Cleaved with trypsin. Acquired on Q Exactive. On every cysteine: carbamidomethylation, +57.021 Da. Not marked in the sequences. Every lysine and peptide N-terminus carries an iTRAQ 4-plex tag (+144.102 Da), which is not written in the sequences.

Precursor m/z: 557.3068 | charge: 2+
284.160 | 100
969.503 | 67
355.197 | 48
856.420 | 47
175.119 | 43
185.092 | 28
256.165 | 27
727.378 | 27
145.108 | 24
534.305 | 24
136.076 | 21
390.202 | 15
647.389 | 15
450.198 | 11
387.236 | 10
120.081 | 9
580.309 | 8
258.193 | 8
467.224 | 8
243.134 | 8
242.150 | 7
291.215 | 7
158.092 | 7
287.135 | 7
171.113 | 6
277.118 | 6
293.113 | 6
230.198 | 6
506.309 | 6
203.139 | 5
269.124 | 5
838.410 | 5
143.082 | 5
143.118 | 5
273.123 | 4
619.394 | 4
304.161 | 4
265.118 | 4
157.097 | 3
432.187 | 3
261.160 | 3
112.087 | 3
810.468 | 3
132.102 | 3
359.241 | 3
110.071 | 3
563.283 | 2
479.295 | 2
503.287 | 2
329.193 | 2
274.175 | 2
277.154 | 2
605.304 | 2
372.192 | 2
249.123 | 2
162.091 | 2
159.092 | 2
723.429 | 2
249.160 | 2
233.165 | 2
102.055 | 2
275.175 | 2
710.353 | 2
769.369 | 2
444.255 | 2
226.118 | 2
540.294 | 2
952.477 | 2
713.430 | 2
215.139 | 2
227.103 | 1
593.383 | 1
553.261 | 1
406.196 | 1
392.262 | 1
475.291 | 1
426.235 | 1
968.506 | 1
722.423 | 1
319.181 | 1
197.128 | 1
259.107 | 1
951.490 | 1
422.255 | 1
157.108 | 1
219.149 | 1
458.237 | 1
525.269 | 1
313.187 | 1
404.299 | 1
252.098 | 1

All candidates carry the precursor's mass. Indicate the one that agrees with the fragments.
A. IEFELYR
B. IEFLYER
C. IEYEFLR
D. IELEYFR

B, which is IEFLYER. The b and y ion matches total 7 for A, 10 for B, 5 for C and 5 for D.

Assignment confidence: 99%
Interpreted peaks: 175.119: y1; 304.161: y2; 467.224: y3; 580.309: y4; 727.378: y5; 856.420: y6; 258.193: b1; 387.236: b2; 534.305: b3; 647.389: b4; 157.108: y1-18; 158.092: y1-17; 287.135: y2-17; 450.198: y3-17; 563.283: y4-17; 710.353: y5-17; 838.410: y6-18; 230.198: a1; 359.241: a2; 506.309: a3; 619.394: a4; 372.192: int(EFL-18); 390.202: int(EFL); 406.196: int(LYE); 102.055: immonium E; 112.087: immonium R-17; 120.081: immonium F; 136.076: immonium Y; 145.108: cleaved tag